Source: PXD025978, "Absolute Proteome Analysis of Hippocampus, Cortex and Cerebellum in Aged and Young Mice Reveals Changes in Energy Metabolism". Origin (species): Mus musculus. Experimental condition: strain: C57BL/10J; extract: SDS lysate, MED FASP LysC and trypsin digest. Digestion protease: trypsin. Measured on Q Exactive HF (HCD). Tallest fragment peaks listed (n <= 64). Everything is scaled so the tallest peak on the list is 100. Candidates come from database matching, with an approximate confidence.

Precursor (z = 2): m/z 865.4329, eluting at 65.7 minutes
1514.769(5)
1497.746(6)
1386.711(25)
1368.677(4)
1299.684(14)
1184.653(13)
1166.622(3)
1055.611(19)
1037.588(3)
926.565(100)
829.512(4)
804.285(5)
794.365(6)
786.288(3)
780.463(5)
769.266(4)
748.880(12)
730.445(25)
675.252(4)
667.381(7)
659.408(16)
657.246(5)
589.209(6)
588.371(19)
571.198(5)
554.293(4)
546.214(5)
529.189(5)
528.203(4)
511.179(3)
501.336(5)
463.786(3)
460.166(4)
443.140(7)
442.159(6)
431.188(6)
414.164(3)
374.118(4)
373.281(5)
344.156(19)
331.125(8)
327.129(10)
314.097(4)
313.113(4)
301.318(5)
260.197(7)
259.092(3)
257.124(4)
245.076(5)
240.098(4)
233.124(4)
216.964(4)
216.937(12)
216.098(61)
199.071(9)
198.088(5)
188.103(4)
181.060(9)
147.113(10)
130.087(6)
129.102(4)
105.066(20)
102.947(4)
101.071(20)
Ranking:
* SQQSDEEPVAASQLLK | confident
Chemical formula: C72H120N20O29; Calculated monoisotopic mass: 1728.8530 Da; Error: -1.0 ppm; Matched intensity: 80%; Bonds covered: 14 of 15; Observed mass: 1728.851 Da; Order taken from the database: S1-Q2
Annotation: 147.11 -> y1, 260.20 -> y2, 373.28 -> y3, 501.34 -> y4, 588.37 -> y5, 659.41 -> y6, 730.45 -> y7, 829.51 -> y8, 926.57 -> y9, 463.79 -> y9 2+, 1055.61 -> y10, 1184.65 -> y11, 1299.68 -> y12, 1386.71 -> y13, 1514.77 -> y14, 216.10 -> b2, 344.16 -> b3, 431.19 -> b4, 546.21 -> b5, 675.25 -> b6, 129.10 -> y1-H2O, 130.09 -> y1-NH3, 1037.59 -> y10-H2O, 1497.75 -> y14-NH3, 748.88 -> y14-H2O 2+, 198.09 -> b2-H2O, 199.07 -> b2-NH3, 327.13 -> b3-NH3, 414.16 -> b4-NH3, 528.20 -> b5-H2O, 529.19 -> b5-NH3, 657.25 -> b6-H2O, 786.29 -> b7-H2O, 188.10 -> a2, 245.08 -> internal DE, 257.12 -> internal QQ, 259.09 -> internal EE, 313.11 -> internal QSD-H2O, 331.13 -> internal QSD, 374.12 -> internal DEE, 460.17 -> internal QSDE, 554.29 -> internal PVAASQ, 101.07 -> imm(Q)